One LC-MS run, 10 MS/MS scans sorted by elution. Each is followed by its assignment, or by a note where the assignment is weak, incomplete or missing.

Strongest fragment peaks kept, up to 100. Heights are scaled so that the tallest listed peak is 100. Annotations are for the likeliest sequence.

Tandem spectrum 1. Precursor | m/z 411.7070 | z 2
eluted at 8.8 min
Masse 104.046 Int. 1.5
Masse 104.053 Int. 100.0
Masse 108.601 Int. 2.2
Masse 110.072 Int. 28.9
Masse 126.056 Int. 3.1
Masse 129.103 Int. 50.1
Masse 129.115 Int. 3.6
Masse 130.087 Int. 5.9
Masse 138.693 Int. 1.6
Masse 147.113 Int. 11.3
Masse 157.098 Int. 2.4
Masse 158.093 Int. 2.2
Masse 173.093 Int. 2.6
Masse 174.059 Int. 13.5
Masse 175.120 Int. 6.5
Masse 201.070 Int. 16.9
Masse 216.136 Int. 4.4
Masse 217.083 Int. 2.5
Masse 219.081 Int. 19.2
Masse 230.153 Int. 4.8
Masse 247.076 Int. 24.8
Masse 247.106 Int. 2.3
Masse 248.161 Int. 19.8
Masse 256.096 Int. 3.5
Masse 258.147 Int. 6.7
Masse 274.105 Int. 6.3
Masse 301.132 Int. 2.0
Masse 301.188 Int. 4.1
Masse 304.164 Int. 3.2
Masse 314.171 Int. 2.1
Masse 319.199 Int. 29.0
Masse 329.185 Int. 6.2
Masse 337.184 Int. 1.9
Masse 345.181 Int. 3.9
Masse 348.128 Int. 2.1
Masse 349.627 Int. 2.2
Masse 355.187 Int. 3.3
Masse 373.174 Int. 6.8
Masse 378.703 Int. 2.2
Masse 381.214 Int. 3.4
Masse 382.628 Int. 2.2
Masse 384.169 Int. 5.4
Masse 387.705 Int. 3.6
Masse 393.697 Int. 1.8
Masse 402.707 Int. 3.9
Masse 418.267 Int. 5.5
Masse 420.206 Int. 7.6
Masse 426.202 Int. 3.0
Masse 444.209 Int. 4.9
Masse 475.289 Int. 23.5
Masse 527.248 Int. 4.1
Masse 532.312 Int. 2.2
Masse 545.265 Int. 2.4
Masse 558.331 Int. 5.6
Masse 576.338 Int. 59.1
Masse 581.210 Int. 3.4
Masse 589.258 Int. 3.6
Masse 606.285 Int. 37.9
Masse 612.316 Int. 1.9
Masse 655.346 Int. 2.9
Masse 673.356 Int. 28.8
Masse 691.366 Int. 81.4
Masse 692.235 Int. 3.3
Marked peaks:
mz,ion
147.113,y1 +K
248.161,y2 +T
319.199,y3 +A
418.267,y4 +V
475.289,y5 +G
576.338,y6 +T
691.366,y7 +D
247.076,b2 +MD
348.128,b3 +T
129.103,y1-H2O
130.087,y1-NH3
230.153,y2-H2O
301.188,y3-H2O
558.331,y6-H2O
673.356,y7-H2O
337.184,y7-H2O++
219.081,a2
157.098,internal GV
173.093,internal AT
217.083,internal DT
256.096,internal DTG-H2O
258.147,internal TGV
274.105,internal DTG
329.185,internal TGVA
373.174,internal DTGV
104.053,imm(M)
Peptide matches: {"MDTGVATK": "99%"}
Chemical formula: C33H59N9O13S | Calculated monoisotopic mass: 821.3953 Da | Bonds covered: 7 of 7 | Protein: Malate dehydrogenase (C3Y92_04735, A0A4P6HIF0) | Termini: one end was not made by the enzyme

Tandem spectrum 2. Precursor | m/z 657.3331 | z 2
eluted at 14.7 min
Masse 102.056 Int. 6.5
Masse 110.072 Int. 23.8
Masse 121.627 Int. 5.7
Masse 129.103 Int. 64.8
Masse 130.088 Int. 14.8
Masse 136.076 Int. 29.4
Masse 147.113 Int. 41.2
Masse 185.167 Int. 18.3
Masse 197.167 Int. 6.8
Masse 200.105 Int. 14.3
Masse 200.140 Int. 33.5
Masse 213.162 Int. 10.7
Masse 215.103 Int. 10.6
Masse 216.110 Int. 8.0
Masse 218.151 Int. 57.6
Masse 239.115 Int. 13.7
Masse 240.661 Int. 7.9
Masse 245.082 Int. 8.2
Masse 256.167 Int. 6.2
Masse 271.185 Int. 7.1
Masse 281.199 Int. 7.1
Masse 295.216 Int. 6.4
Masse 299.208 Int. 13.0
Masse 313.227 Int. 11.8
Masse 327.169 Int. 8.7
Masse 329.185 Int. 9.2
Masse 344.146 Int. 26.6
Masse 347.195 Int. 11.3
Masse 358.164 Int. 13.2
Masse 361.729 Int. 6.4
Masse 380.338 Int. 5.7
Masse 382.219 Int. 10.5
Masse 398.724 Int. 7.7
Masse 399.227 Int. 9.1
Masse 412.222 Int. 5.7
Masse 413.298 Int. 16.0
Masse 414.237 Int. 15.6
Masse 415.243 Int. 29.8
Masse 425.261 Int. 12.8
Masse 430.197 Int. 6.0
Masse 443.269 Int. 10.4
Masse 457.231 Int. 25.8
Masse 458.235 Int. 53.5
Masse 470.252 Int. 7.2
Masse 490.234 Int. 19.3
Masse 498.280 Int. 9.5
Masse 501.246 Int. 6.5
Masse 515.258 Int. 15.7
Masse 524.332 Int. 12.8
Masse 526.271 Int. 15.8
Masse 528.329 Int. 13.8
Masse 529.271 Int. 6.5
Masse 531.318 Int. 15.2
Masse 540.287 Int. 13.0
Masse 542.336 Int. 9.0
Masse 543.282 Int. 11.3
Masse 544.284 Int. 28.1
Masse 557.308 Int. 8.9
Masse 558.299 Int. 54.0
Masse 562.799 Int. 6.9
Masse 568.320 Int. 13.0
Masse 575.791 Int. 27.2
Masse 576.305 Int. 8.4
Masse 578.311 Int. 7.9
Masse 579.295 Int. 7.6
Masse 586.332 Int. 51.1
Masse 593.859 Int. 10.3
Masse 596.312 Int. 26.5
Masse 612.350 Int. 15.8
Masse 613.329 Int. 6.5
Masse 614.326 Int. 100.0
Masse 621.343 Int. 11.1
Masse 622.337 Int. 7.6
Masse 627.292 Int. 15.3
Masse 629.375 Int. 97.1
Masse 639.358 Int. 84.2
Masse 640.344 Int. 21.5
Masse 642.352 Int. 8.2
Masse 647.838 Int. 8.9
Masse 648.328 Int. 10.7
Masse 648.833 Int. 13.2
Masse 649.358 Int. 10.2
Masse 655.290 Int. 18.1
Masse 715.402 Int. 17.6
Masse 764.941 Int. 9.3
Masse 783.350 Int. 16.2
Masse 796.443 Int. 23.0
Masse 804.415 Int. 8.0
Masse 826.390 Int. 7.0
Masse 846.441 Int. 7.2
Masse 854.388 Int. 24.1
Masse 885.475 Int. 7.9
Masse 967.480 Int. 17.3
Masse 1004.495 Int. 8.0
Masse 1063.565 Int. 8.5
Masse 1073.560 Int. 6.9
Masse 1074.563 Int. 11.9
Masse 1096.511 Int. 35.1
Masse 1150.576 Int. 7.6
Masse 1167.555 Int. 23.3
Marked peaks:
mz,ion
147.113,y1 +K
218.151,y2 +A
347.195,y3 +E
531.318,y5 +AL
796.443,y7 +HQ
398.724,y7++
1063.565,y10 +D(-h2o)GL
1150.576,y11 +S
575.791,y11++
655.290,b6
783.350,b7 +Q
854.388,b8 +A
967.480,b9 +L
1096.511,b10 +E
1167.555,b11 +A
129.103,y1-H2O
130.088,y1-NH3
200.140,y2-H2O
329.185,y3-H2O
642.352,y6-NH3
627.292,a6
826.390,a8
648.328,p-H2O++
648.833,p-NH3++
102.056,imm(E)
110.072,imm(H)
136.076,imm(Y)
Peptide matches: {"YSD(-h2o)GLHQALEAK": "75%", "YSD(-h2o)GLHQAIEAK": "10%"}

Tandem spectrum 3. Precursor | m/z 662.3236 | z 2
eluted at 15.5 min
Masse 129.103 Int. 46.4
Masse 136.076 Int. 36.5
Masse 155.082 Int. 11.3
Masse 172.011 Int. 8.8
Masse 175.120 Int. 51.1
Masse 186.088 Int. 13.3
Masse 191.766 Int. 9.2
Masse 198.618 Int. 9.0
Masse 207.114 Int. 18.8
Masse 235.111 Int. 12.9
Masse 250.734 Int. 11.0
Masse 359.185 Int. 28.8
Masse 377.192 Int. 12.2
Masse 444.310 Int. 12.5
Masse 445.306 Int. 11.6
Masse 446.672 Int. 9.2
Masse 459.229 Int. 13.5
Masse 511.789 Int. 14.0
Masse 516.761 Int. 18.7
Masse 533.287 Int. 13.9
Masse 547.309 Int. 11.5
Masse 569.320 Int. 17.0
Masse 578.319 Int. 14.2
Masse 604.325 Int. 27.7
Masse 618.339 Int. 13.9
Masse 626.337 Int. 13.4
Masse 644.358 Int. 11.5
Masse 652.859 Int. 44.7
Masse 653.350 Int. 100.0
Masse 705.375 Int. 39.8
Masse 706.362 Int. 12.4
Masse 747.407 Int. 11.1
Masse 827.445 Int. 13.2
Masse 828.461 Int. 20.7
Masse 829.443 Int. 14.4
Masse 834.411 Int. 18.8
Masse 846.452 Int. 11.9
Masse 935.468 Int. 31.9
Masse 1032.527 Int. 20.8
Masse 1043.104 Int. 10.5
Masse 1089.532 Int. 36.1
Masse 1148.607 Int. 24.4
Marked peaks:
mz,ion
175.120,y1 +R
377.192,y2 +W(ox)
533.287,y4 +GV
604.325,y5 +A
705.375,y6 +T
834.411,y7 +E
935.468,y8 +T
1032.527,y9 +P
516.761,y9++
1089.532,y10 +G
235.111,b2 +YA
359.185,y2-H2O
459.229,y3-NH3
207.114,a2
136.076,imm(Y)
Peptide matches: {"YAGPTETAGVW(ox)R": "90%"}
Chemical formula: C59H86N16O19 | Calculated monoisotopic mass: 1322.6255 Da | Bonds covered: 9 of 11 | Protein: VCBS repeat-containing protein (C3Y92_03105, A0A4P6HGS3)

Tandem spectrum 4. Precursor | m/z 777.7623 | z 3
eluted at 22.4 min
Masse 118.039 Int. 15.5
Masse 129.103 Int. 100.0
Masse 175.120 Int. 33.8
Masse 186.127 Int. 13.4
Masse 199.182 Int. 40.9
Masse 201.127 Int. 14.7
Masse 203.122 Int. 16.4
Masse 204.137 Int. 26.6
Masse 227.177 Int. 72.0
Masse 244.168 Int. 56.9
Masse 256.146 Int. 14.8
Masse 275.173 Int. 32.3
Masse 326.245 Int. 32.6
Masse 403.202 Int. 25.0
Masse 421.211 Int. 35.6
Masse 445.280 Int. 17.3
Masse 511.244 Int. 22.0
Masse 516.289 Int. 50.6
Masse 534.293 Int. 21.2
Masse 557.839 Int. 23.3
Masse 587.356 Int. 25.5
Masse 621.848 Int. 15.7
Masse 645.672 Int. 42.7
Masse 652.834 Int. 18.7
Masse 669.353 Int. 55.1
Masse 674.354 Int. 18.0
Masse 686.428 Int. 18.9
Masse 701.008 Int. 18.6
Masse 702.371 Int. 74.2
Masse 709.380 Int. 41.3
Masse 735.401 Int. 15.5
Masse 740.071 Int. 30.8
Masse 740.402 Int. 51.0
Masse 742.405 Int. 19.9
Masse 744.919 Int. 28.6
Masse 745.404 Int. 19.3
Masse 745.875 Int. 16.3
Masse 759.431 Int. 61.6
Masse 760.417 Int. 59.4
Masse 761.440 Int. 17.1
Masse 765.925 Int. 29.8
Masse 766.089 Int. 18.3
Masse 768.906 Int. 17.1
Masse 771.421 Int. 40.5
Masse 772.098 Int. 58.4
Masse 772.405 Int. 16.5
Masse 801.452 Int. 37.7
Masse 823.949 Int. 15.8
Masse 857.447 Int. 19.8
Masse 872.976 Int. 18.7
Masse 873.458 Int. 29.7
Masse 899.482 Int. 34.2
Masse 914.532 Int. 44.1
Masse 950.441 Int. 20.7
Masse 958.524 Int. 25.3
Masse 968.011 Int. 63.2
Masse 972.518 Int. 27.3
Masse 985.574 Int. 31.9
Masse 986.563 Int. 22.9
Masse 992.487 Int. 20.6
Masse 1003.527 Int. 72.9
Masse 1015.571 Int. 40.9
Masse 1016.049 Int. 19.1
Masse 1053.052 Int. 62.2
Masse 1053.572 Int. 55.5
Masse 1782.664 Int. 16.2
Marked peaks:
mz,ion
204.137,y2 +GK
275.173,y3 +A
445.280,y5 +GI
587.356,y7 +AA
686.428,y8 +V
801.452,y9 +D
914.532,y10 +L
985.574,y11 +A
899.482,y19++
968.011,y20++ +H
1003.527,y21++ +A
669.353,y21+++
1053.052,y22++ +V
702.371,y22+++
740.071,y23+++ +L
227.177,b2 +IL
326.245,b3 +V
709.380,b14++
765.925,b15++ +L
872.976,b17++ +DV
972.518,b20++ +AAG
129.103,y1-H2O
186.127,y2-H2O
199.182,a2
772.098,p-NH3+++
740.402,y23+++ M+1
Peptide matches: {"ILVAHD(-h2o)GSEKADKALDVAAGIAGK": "30%", "ILVAHDGSEKAD(-h2o)KALDVAAGIAGK": "25%", "ILVAHDGS(-h2o)EKADKALDVAAGIAGK": "20%", "ILVAHDGSE(-h2o)KADKALDVAAGIAGK": "10%"}
Protein: Universal stress protein (C3Y92_05335, A0A4P6HIP6)

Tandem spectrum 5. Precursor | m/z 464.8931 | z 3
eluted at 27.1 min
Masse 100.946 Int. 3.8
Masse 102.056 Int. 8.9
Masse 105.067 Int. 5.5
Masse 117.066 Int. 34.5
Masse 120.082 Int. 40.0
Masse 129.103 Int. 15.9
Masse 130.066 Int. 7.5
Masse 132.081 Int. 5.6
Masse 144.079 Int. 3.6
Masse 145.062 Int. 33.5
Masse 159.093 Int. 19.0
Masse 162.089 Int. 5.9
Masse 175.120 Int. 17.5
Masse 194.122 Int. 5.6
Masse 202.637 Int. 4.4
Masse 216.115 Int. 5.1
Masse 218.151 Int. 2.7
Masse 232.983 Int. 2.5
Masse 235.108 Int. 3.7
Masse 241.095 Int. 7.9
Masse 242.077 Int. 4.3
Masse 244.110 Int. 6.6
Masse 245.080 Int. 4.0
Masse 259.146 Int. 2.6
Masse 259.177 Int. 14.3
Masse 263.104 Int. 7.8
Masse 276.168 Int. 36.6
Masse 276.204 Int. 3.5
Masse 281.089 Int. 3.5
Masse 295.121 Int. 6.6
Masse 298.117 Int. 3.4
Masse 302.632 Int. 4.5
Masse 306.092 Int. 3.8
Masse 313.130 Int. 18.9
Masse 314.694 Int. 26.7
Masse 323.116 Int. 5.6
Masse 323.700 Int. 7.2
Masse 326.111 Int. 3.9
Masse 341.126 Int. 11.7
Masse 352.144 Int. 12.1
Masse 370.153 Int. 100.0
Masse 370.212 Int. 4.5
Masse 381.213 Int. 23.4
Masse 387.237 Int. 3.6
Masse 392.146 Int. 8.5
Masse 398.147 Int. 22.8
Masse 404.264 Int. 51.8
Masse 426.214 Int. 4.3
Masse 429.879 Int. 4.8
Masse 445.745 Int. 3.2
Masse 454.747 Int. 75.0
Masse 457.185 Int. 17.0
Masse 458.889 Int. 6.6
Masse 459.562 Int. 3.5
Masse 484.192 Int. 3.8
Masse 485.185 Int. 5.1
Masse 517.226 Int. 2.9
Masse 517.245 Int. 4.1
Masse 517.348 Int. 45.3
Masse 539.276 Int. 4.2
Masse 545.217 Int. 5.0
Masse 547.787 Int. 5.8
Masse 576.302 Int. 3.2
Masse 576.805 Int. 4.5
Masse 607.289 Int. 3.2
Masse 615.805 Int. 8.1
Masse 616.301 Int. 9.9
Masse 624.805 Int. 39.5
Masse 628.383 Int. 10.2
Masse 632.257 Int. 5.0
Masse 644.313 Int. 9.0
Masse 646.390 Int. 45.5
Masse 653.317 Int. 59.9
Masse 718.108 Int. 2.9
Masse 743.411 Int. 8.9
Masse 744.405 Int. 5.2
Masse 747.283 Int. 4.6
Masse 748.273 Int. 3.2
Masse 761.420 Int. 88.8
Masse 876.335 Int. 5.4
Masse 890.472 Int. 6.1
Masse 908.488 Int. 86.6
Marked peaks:
mz,ion
175.120,y1 +R
276.168,y2 +T
404.264,y3 +K
202.637,y3++
517.348,y4 +L
259.177,y4++
646.390,y5 +E
323.700,y5++
761.420,y6 +D
381.213,y6++
908.488,y7 +F
454.747,y7++
547.787,y8++ +W
576.302,y9++ +G
624.805,y10++ +N(-nh3)
653.317,y11++ +G
145.062,b2 +SG
242.077,b3 +N(-nh3)
485.185,b5 +GW
632.257,b6 +F
747.283,b7 +D
259.146,y2-NH3
387.237,y3-NH3
194.122,y3-NH3++
628.383,y5-H2O
314.694,y5-H2O++
743.411,y6-H2O
890.472,y7-H2O
445.745,y7-H2O++
539.276,y8-NH3++
615.805,y10-H2O++
616.301,y10-NH3++
644.313,y11-H2O++
281.089,b4-H2O
117.066,a2
457.185,a5
458.889,p-H2O+++
216.115,internal GW-CO
235.108,internal FD-CO
244.110,internal GW
245.080,internal DE
263.104,internal FD
341.126,internal N(-nh3)GW
392.146,internal FDE
398.147,internal GN(-nh3)GW
102.056,imm(E)
120.082,imm(F)
159.093,imm(W)
576.805,y9++ M+1
Peptide matches: {"SGN(-nh3)GWFDELKTR": "90%"}
Chemical formula: C62H89N17O20 | Calculated monoisotopic mass: 1391.6470 Da | Bonds covered: 11 of 11 | Protein: Heat resistance protein YfdX1 (C3Y92_06055, A0A4P6HIE6)

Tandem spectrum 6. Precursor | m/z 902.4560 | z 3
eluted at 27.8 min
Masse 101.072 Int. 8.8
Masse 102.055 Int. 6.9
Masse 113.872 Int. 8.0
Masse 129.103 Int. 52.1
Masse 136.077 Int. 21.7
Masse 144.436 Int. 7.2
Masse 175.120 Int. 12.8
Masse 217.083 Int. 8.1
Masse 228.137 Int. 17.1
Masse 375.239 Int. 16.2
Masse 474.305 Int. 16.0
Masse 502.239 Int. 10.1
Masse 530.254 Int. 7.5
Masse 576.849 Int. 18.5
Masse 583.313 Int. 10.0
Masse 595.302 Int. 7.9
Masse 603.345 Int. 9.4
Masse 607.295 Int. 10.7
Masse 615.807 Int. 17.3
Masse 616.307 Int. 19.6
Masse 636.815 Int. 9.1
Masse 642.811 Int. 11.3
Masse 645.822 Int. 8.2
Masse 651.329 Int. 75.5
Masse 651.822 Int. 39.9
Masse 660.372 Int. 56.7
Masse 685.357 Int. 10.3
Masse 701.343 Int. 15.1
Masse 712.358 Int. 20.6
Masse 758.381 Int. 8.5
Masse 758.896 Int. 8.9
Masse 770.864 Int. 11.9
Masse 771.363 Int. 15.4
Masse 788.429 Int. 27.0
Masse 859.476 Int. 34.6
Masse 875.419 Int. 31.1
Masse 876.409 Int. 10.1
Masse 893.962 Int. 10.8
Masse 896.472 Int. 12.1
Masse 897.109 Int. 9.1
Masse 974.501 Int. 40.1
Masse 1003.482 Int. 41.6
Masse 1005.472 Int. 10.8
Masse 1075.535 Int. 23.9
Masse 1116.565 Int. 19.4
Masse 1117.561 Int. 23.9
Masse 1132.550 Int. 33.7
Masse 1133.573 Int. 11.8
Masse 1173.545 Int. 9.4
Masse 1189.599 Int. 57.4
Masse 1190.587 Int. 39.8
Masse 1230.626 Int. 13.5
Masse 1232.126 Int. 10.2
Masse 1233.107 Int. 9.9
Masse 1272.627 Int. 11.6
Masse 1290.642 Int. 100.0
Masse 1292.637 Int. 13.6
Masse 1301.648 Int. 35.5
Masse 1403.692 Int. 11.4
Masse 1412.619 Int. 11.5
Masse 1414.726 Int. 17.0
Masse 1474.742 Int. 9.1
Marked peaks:
mz,ion
175.120,y1 +R
375.239,y3 +TV
474.305,y4 +V
603.345,y5 +E
660.372,y6 +G
788.429,y7 +Q
859.476,y8 +A
974.501,y9 +D
1075.535,y10 +T
1132.550,y11 +G
1189.599,y12 +G
595.302,y12++
1290.642,y13 +T
645.822,y13++
1403.692,y14 +I
1474.742,y15 +A
583.313,b5
712.358,b6 +E
875.419,b7 +Y
1003.482,b8 +Q
502.239,b8++
1116.565,b9 +I
1230.626,b10 +N
615.807,b10++
1301.648,b11 +A
651.329,b11++
1414.726,b12 +I
758.381,b13++ +T
1272.627,y13-H2O
636.815,y13-H2O++
1117.561,y21-NH3++
607.295,b10-NH3++
642.811,b11-NH3++
217.083,internal TD
228.137,internal IN
101.072,imm(Q)
102.055,imm(E)
136.077,imm(Y)
616.307,b10++ M+1
Peptide matches: {"KPDLEEYQINAITGGTDAQGEVTVR isolated at M+1": "99%"}
Chemical formula: C115H186N32O43 | Calculated monoisotopic mass: 2703.3352 Da | Bonds covered: 19 of 24 | Protein: 2-isopropylmalate synthase (leuA, A0A4P6HM07)

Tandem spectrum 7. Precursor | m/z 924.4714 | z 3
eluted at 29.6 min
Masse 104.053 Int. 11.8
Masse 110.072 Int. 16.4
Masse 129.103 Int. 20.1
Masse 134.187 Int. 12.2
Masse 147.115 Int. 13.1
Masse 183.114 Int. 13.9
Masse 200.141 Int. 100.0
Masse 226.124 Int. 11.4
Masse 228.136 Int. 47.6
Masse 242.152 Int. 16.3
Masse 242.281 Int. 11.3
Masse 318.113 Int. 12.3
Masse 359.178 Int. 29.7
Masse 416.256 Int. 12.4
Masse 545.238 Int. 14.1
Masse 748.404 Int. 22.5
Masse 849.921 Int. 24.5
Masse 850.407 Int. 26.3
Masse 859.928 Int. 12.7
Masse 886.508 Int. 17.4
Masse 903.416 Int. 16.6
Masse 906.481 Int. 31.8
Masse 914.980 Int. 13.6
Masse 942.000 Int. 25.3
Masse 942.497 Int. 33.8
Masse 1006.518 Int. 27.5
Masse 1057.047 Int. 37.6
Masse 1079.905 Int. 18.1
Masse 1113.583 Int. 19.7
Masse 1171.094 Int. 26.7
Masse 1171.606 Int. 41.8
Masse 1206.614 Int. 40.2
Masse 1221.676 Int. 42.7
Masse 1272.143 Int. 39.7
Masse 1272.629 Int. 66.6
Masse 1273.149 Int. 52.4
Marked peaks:
mz,ion
147.115,y1 +K
416.256,y4 +PTA
886.508,y9
1221.676,y12 +PHT
906.481,y17++
942.000,y18++ +A
1006.518,y19++ +E
1057.047,y20++ +T
1113.583,y21++ +L
1171.094,y22++ +D
1206.614,y23++ +A
1272.143,y24++ +M
228.136,b2 +NI
359.178,b3 +M
545.238,b5 +AD
129.103,y1-H2O
200.141,a2
318.113,internal MAD
104.053,imm(M)
110.072,imm(H)
942.497,y18++ M+1
Peptide matches: {"NIMADLTEAGYLEQPHTSAGRVPTAK isolated at M+1": "90%"}
Chemical formula: C119H192N34O40S | Calculated monoisotopic mass: 2769.3756 Da | Bonds covered: 12 of 25 | Protein: Heat-inducible transcription repressor HrcA (hrcA, A0A4P6HJ00)

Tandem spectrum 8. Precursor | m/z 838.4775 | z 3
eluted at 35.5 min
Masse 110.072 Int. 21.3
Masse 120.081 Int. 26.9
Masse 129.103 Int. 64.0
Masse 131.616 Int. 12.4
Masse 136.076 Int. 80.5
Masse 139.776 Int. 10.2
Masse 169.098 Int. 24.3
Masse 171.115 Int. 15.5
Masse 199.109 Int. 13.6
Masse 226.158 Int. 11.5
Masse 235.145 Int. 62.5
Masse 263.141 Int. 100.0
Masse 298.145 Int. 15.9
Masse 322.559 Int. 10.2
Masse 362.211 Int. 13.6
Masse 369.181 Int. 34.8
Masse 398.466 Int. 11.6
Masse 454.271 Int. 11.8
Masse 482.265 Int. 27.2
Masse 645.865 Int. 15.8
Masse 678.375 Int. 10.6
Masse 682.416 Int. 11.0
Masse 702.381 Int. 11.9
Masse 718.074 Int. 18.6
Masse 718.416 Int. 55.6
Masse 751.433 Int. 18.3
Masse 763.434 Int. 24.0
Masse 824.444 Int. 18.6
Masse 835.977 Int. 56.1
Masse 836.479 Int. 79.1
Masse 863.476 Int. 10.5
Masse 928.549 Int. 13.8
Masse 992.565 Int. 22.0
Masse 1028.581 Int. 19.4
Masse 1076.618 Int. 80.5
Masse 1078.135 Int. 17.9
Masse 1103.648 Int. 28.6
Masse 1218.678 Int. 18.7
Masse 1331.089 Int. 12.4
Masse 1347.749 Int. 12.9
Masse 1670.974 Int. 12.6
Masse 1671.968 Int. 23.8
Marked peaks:
mz,ion
763.434,y7
1103.648,y11
1218.678,y12 +N(deam)
1670.974,y16
835.977,y16++
992.565,y19++ +EAI
1076.618,y21++ +PA
718.074,y21+++
263.141,b2 +VY
362.211,b3 +V
235.145,a2
169.098,internal PA
171.115,internal GL
226.158,internal PK
369.181,internal PAEA
482.265,internal PAEAI
136.076,imm(Y)
836.479,y16++ M+1
1671.968,y16 M+1
Peptide matches: {"VYVPAEAIPKVQN(deam)GLGISILSTSR": "90%"}
Chemical formula: C113H189N29O35 | Calculated monoisotopic mass: 2512.3901 Da | Bonds covered: 7 of 23 | Protein: Small ribosomal subunit protein uS8 (rpsH, A0A4P6I3H3)

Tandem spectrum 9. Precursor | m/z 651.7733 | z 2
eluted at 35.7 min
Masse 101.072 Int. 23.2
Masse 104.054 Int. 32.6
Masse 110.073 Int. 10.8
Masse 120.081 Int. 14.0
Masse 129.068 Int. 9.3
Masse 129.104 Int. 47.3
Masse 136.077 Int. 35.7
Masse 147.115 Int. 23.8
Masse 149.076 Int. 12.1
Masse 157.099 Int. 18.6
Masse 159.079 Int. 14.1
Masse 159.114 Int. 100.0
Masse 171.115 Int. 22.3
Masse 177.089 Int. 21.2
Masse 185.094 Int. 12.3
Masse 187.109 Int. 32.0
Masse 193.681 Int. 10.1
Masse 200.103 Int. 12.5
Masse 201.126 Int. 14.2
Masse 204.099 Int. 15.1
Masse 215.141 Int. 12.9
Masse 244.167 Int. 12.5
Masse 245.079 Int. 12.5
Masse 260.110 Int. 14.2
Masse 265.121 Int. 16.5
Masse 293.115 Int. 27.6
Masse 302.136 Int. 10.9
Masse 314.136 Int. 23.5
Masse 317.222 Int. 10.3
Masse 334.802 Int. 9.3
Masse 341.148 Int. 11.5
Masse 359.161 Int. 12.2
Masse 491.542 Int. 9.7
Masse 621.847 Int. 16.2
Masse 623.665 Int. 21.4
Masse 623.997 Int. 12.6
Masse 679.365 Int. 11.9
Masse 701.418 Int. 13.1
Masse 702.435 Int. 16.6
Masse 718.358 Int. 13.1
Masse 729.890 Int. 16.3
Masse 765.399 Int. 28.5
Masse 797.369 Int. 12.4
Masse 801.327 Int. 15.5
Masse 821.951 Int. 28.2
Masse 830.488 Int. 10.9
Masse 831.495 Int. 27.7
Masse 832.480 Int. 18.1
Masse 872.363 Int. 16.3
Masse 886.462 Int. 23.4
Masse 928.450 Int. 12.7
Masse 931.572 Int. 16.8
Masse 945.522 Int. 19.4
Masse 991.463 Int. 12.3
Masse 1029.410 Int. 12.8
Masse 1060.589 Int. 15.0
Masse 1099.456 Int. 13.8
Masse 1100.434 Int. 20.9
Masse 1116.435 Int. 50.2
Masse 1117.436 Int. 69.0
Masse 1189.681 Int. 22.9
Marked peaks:
mz,ion
204.099,y2 +QG
801.327,y7
872.363,y8 +A
1116.435,y10 +DE
187.109,b2 +SV
302.136,b3 +D
1099.456,b10
159.114,a2
101.072,imm(Q)
104.054,imm(M)
1117.436,y10 M+1
Peptide matches: {"SVDEAMEMLAQG + a sodium ion in place of a proton (+21.982 Da) (site open)": "30%"}

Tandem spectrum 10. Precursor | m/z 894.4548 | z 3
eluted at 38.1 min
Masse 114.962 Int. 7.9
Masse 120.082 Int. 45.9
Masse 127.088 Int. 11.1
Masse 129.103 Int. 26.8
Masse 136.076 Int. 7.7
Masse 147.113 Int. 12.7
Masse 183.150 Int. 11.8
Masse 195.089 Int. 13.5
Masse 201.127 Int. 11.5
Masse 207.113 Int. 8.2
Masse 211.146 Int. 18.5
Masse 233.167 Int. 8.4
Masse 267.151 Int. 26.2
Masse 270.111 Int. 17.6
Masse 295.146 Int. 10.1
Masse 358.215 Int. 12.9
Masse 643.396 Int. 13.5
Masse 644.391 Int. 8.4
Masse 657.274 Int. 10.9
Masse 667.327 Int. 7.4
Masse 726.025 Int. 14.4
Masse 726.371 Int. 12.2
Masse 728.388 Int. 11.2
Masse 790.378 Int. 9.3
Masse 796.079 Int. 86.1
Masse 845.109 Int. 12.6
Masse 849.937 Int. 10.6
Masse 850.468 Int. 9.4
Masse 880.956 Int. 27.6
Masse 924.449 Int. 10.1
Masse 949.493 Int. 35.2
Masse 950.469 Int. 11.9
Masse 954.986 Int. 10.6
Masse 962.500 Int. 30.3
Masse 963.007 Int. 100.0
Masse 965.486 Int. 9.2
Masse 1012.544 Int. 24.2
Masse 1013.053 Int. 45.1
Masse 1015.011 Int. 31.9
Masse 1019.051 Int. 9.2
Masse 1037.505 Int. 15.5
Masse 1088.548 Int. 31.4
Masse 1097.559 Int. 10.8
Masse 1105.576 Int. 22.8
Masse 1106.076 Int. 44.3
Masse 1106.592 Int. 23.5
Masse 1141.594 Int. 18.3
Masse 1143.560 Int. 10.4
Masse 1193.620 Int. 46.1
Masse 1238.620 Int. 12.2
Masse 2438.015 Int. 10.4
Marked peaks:
mz,ion
643.396,y6
880.956,y16++
949.493,y17++ +H
1015.011,y18++ +M
1088.548,y19++ +F
1193.620,y21++ +PL
796.079,y21+++
845.109,y22+++ +F
295.146,b2 +FF
267.151,a2
358.215,internal FPL
120.082,imm(F)
Peptide matches: {"FFPLFMHSTTPRPTDFDLANIGR isolated at M+1": "90%"}
Chemical formula: C124H182N32O33S | Calculated monoisotopic mass: 2679.3268 Da | Bonds covered: 7 of 22 | Protein: tRNA(5-methylaminomethyl-2-thiouridylate) methyltransferase (C3Y92_01510, A0A4P6HGC1)

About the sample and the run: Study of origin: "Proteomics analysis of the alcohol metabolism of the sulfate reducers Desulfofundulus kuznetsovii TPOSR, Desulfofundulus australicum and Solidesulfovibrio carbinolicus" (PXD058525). Sample details: material: cells; genotype: wild type; treatment: electron donor: ethanol; dose: 20 mM; medium: sulfate basal medium with cobalt and vitamin B12; time: mid-exponential phase. Peptides were generated by digestion with trypsin. Instrument: Orbitrap Exploris 480, HCD.